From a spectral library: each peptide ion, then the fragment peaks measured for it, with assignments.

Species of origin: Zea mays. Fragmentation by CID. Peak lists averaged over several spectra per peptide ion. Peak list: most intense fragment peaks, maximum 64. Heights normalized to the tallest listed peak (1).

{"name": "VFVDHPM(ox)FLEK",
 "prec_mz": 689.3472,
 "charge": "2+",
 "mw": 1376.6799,
 "msms": [[226.110, 0.23], [247.143, 0.21, "b2"], [258.106, 0.20], [315.160, 0.19], [345.120, 0.34], [445.203, 0.17], [459.226, 0.25, "y7++"], [459.725, 0.39], [461.559, 0.22], [477.254, 0.17], [479.200, 0.23], [518.276, 0.19, "y4-H2O"], [534.773, 0.24], [536.297, 0.25, "y4"], [546.301, 0.19], [556.236, 0.18], [563.279, 0.17], [566.272, 0.73, "y9++"], [570.295, 0.47, "a5"], [576.771, 0.18], [577.264, 0.16], [579.272, 0.30], [586.363, 0.21], [598.284, 0.47, "b5"], [607.808, 0.34, "y10-CH4SO++"], [610.272, 0.15], [639.802, 0.47, "y10++"], [643.373, 0.89], [645.372, 0.18], [647.261, 0.17], [654.837, 0.20], [657.336, 0.85, "prec-CH4SO++"], [666.886, 0.17], [680.829, 0.38, "prec-NH3++"], [691.367, 0.34], [716.385, 1.00, "y6-CH4SO"], [742.319, 0.18], [758.325, 0.20], [773.349, 0.22], [780.384, 1.00, "y6"], [794.294, 0.19], [801.473, 0.16], [836.448, 0.29], [838.402, 0.19], [842.367, 0.26, "b7"], [845.337, 0.18], [853.416, 0.17], [854.453, 0.19], [889.455, 0.26], [899.430, 0.36, "y7-H2O"], [917.450, 0.23, "y7"], [919.432, 0.17], [927.438, 0.19], [935.485, 0.78], [968.452, 0.22], [989.449, 0.27, "b8"], [992.498, 0.49], [1018.513, 0.19], [1032.463, 0.45, "y8"], [1103.517, 0.16], [1132.568, 0.22], [1133.495, 0.17], [1140.570, 0.16], [1152.533, 0.33]]}
Chance of being right: 99%

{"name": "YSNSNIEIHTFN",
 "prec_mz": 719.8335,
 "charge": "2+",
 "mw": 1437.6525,
 "msms": [[347.128, 0.07, "b3-H2O"], [365.139, 0.10, "b3"], [380.185, 0.07, "int. EIH"], [424.173, 0.10, "a4"], [452.170, 0.13, "b4"], [481.234, 0.11, "int. EIHT"], [500.216, 0.10, "y4-H2O"], [503.183, 0.07], [504.165, 0.13], [515.313, 0.09], [518.228, 0.57, "y4"], [521.191, 0.10], [521.224, 0.23, "b9-NH3++"], [531.174, 0.10], [548.201, 0.15, "b5-H2O"], [549.187, 0.22, "b5-NH3"], [566.212, 0.18, "b5"], [571.259, 0.10, "b10-H2O++"], [580.264, 0.14, "b10++"], [585.771, 0.08, "y10-H2O++"], [586.266, 0.10, "y10-NH3++"], [594.317, 0.10], [594.777, 0.13, "y10++"], [614.264, 0.25], [628.297, 0.09], [629.296, 0.10], [629.784, 0.16, "y11-NH3++"], [631.310, 0.49, "y5"], [634.275, 0.15], [638.292, 0.11, "y11++"], [644.795, 0.08, "b11-H2O++"], [653.802, 0.09, "b11++"], [662.271, 0.19, "b6-NH3"], [679.294, 0.22, "b6"], [702.308, 0.15], [710.821, 0.16, "prec-H2O++"], [711.312, 0.40, "prec-NH3++"], [721.788, 0.20], [741.375, 0.08], [742.340, 0.16, "y6-H2O"], [743.335, 0.18], [744.321, 0.10], [760.351, 1.00, "y6"], [770.330, 0.09], [800.445, 0.12], [855.421, 0.11, "y7-H2O"], [873.433, 0.59, "y7"], [970.454, 0.09, "y8-NH3"], [987.474, 0.33, "y8"], [1041.444, 0.34, "b9-NH3"], [1057.490, 0.10], [1058.487, 0.15], [1074.506, 0.38, "y9"], [1159.536, 0.06], [1160.521, 0.06], [1171.530, 0.13, "y10-NH3"], [1188.551, 0.27, "y10"], [1258.553, 0.12, "y11-NH3"], [1275.584, 0.10, "y11"], [1276.588, 0.22]]}
Chance of being right: 99%